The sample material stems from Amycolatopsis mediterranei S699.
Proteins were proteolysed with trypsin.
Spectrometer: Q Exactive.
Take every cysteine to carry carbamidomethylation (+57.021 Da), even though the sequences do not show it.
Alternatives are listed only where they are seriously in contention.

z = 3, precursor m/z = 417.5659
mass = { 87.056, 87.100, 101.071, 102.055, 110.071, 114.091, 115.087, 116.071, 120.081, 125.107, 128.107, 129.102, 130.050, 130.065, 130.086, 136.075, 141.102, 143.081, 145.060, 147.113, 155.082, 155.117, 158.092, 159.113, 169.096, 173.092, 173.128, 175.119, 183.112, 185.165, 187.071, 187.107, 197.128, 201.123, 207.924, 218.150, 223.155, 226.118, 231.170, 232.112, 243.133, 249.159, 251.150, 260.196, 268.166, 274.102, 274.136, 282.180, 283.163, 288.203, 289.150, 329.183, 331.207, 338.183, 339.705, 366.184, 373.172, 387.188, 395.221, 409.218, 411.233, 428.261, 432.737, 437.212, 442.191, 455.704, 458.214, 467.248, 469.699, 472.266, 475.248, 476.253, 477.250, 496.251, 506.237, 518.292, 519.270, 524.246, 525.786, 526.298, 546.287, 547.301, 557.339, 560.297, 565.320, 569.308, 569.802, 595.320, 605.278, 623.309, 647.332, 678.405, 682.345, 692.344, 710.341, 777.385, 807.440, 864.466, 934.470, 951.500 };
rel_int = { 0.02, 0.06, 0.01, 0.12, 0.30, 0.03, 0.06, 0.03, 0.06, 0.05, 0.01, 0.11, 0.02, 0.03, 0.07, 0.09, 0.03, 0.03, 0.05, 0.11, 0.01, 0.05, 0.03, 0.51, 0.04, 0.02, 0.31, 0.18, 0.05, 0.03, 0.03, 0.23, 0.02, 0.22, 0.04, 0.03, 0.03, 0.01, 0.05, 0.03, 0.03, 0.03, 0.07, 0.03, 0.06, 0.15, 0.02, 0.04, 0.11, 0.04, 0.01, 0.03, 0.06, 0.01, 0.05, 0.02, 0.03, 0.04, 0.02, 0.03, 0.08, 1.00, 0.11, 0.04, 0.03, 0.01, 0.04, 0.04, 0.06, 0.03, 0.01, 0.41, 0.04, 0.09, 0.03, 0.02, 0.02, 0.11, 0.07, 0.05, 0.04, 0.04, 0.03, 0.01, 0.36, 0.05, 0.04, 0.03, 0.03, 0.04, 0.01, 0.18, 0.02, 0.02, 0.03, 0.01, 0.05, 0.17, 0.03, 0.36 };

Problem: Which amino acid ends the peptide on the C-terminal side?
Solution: Arginine, R.

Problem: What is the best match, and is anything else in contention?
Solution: LSVSGELHPGVR (99%)

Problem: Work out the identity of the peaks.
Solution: 428.261 (y4), 159.113 (int SV-28), 476.253 (y9^2), 565.320 (y5), 951.500 (y9), 173.128 (a2), 110.071 (imm H), 187.107 (int SV), 201.123 (b2), 678.405 (y6), 175.119 (y1), 864.466 (y8), 274.102 (int SGE), 102.055 (imm E), 432.737 (y8^2), 283.163 (y5^2), 411.233 (y4-17), 525.786 (y10^2), 251.150 (int LH), 331.207 (y3), 339.705 (y6^2), 145.060 (int SG), 183.112 (b2-18), 807.440 (y7), 569.308 (y11^2), 169.096 (int SV-18), 282.180 (b3-18), 467.248 (y9-18^2), 387.188 (int SGEL), 437.212 (int GELH), 373.172 (int VSGE), 158.092 (y1-17), 223.155 (int LH-28), 187.071 (int GE), 243.133 (int EL), 934.470 (y9-17), 395.221 (y7-18^2), 155.082 (int PG), 560.297 (y11-18^2)
Probably mixed in: DRWFTAQEAK (3+, m/z 417.87): 147.113 (y1), 218.150 (y2), 458.214 (b3), 475.248 (y4), 546.287 (y5), 605.278 (b4), 647.332 (y6)